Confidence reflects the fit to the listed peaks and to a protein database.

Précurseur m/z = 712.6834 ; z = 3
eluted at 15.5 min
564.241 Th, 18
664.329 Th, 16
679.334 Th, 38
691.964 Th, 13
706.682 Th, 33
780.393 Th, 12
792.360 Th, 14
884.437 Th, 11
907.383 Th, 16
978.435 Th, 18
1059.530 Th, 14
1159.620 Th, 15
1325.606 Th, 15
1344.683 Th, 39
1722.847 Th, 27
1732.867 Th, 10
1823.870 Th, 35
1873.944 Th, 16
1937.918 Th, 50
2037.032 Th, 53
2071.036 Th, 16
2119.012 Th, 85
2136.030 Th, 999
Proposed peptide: TPNTYLRVNVADEVQRNM(+15.99)
ID confidence: 0.99
Modified residues: oxidation on M18; Chemical formula: C89H146N28O31S; Error: -6.8 ppm; Share of listed intensity explained: 84%; Cleavages seen: 9 of 17; Source protein: Beta-adducin (Add2, Q05764); Protein positions: 436-453; Organism: Rattus norvegicus
Explained peaks:
2136.030  precursor
1937.918  y16
1344.683  b12
1823.870  y15
706.682  precursor-H2O^3
1722.847  y14
564.241  y4
978.435  y8
1873.944  y16-CH4SO
907.383  y7
664.329  b12-NH3^2
792.360  y6
1059.530  b9
780.393  y13^2

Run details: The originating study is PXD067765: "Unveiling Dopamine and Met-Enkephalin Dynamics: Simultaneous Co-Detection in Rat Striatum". Sampled organism(s): Rattus norvegicus. Released neuropeptides captured on C18 microbeads placed on striatal slices, eluted and analysed by nanoLC-nanoESI-TIMS-MS/MS on a Bruker timsTOF Pro 2. Recorded for this sample: material: striatal slice releasate; extract: C18 microbead capture. Protease: none. Analysis was carried out on timsTOF Pro 2.